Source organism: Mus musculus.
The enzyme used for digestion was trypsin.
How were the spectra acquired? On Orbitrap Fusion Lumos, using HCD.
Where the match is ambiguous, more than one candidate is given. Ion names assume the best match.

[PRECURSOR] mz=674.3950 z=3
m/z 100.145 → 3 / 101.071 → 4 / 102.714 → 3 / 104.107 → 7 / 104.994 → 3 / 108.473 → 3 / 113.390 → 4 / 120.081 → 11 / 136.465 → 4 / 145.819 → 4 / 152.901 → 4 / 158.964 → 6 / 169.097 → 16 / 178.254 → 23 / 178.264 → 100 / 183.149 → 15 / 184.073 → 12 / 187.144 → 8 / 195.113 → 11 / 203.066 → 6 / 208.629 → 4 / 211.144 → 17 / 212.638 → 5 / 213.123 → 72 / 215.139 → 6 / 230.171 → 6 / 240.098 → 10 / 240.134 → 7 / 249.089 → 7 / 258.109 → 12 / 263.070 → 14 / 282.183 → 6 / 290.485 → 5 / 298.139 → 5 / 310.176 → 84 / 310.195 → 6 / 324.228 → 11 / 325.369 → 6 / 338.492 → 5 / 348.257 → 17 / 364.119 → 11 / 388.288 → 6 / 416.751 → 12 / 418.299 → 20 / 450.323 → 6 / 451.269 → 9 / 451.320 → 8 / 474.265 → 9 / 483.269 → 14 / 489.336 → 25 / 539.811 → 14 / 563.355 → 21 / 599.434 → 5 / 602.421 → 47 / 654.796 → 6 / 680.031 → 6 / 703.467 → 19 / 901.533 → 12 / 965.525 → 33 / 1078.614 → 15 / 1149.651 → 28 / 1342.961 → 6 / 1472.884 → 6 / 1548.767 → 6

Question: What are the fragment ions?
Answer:
195.113 y2-H2O
213.123 y2
240.134 internal-PAA
282.183 internal-LAP
310.176 y3
324.228 internal-PLL
364.119 internal-TM(ox)D
418.299 b1
489.336 b2
563.355 internal-PLLPAA
602.421 b3
703.467 b4
901.533 b6-CH4SO
965.525 b6
1078.614 b7
1149.651 b8
1472.884 b11

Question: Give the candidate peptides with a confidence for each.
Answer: (tmtpro)-IALTM(ox)DLAPLLPAAPPP
How sure: confident

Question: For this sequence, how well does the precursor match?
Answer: We calculate m/z 674.3941, so the error is +1.4 ppm.

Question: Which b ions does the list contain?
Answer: b1, b2, b3, b4, b6, b7, b8 and b11.

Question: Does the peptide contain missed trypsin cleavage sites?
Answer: Missed sites: 0.